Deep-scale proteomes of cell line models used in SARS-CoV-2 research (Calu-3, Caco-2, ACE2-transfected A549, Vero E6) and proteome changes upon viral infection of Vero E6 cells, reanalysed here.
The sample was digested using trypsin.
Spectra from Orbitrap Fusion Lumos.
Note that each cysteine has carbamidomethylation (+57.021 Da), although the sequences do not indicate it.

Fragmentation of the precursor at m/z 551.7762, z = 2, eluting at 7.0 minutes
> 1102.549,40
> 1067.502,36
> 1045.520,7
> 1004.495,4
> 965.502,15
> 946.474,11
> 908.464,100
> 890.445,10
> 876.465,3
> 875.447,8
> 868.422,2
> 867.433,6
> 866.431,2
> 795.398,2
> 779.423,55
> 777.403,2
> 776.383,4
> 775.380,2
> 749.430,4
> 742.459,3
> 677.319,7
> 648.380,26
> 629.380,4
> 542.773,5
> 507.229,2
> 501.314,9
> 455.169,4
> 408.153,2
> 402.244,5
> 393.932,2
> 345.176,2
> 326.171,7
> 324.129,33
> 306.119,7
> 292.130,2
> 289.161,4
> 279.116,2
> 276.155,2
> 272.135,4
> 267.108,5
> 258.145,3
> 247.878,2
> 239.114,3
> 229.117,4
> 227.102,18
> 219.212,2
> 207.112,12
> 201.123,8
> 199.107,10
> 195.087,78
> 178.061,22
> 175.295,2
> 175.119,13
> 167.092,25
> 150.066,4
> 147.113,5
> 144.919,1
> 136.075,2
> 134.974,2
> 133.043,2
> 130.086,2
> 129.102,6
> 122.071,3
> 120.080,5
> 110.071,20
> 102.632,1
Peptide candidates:
1) GHEMFVINR - 99%
Chemical formula: C48H75N15O13S
Precursor neutral mass: 1101.538 Da
Order taken from the database: none
Peak annotations: 110.071 is immonium H; 120.080 is immonium F; 167.092 is a2; 175.119 is y1; 195.087 is b2; 239.114 is int. HE-CO; 267.108 is int. HE; 272.135 is y2-NH3; 279.116 is int. MF; 289.161 is y2; 306.119 is b3-H2O; 324.129 is b3; 402.244 is y3; 455.169 is b4; 501.314 is y4; 507.229 is int. EMFV; 542.773 is prec-H2O(2+); 648.380 is y5; 779.423 is y6; 890.445 is y7-H2O; 908.464 is y7; 1045.520 is y8; 1102.549 is prec